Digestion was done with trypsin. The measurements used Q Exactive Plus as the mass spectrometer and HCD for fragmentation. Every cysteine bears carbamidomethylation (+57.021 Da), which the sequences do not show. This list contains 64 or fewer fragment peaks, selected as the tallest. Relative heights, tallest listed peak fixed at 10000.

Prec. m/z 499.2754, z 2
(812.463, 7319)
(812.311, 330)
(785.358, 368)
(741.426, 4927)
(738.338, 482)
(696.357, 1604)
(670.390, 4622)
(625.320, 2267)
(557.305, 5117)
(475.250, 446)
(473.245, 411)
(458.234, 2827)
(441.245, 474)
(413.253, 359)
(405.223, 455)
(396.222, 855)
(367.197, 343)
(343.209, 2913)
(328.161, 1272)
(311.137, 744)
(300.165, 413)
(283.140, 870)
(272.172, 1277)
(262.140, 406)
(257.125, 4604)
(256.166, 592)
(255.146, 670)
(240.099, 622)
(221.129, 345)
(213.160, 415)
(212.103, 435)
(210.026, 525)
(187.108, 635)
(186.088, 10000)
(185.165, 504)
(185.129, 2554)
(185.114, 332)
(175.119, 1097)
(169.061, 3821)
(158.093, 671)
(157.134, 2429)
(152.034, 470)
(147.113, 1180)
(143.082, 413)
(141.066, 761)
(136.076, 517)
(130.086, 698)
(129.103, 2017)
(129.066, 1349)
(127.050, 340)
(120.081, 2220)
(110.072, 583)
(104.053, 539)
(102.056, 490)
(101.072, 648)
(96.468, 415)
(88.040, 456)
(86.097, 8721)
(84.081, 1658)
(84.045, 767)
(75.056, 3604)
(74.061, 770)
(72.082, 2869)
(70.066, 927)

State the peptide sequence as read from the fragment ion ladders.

Taking the precursor at m/z 499.2754 with its charge of 2+, we get a neutral mass of 996.536 Da.

Beginning at water plus a proton (19.018), read the y ions from the C-terminus:
y1 175.119: +156.101 = R
y2 272.172: +97.053 = P
y3 343.209: +71.037 = A
y4 458.234: +115.025 = D
y5 557.305: +99.071 = V
y6 670.390: +113.085 = L/I
y7 741.426: +71.036 = A
y8 812.463: +71.037 = A
Delta mass, final y ion to intact peptide (MH+): 185.08 = possibly A + N, or G + Q (order not shown)

b series, reading in from the N-terminus, initial value a proton (1.007):
b2 186.088: +185.081 = possibly A + N, or G + Q (order not shown)
b3 257.125: +71.037 = A
b4 328.161: +71.036 = A
b5 441.245: +113.084 = L/I

From these steps alone: {185.081}AALVDAPR. Mass does not tell L from I, so L stands for either.

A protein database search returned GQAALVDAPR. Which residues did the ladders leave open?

185.081 Da is GQ, whose residues add up to 185.080.
Total: 996.535 Da calculated, 996.536 Da from the precursor.

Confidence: 99%
Fragment matches:
- 70.07: imm(P)
- 72.08: imm(V)
- 84.05: imm(Q-NH3)
- 86.10: imm(L/I)
- 88.04: imm(D)
- 101.07: imm(Q)
- 143.08: int. AA
- 157.13: int. AL-CO
- 158.09: a2
- 169.06: b2-NH3
- 175.12: y1
- 185.13: int. AL
- 185.17: int. LV-CO
- 186.09: b2
- 213.16: int. LV
- 240.10: b3-NH3
- 255.15: y2-NH3
- 256.17: int. AAL
- 257.13: b3
- 272.17: y2
- 300.17: a4
- 311.14: b4-NH3
- 328.16: b4
- 343.21: y3
- 413.25: a5
- 441.25: b5
- 458.23: y4
- 557.31: y5
- 670.39: y6
- 741.43: y7
- 812.46: y8